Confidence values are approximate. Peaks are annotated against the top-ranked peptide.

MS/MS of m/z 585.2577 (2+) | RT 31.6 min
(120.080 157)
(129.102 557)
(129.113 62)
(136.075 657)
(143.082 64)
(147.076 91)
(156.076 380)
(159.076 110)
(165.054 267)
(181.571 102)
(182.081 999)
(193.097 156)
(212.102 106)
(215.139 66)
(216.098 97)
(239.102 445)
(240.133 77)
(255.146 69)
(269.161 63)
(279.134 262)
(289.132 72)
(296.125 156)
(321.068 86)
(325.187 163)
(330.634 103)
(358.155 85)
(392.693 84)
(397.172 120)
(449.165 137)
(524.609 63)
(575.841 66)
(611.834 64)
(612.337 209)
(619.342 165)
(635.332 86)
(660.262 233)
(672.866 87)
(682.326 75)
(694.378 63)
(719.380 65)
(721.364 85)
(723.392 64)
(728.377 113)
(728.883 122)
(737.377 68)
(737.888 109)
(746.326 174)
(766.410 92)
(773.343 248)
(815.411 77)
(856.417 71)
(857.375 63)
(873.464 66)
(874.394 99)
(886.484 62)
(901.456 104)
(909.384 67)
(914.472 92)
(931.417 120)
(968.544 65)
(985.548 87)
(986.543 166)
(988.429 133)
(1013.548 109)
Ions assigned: imm. Y 136.075; y1 182.081; internal TGG 216.098; y2 239.102; b2 289.132; y3 296.125; internal PNL 325.187; b5 2+ 330.634; y4 397.172; b3 449.165; b5 660.262; b6 773.343; b7-NH3 857.375; b7 874.394; b8 931.417; b9 988.429
Plausible peptides: {"KC[Carbamidomethyl]C[Carbamidomethyl]PNLTGGY": "99%"}
Monoisotopic mass: 1168.5005 Da | Backbone bonds with an ion: 7 of 9 | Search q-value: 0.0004 | Neutral mass: 1168.501 Da | Cleavage: one end was not made by the enzyme | Residues the ladder does not order: K1-C2, P4-N5

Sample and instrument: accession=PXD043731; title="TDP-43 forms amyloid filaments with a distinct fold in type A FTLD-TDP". The sample under study is from Homo sapiens. Digestion of the proteins employed chymotrypsin. Spectra were recorded on Orbitrap Eclipse using HCD fragmentation.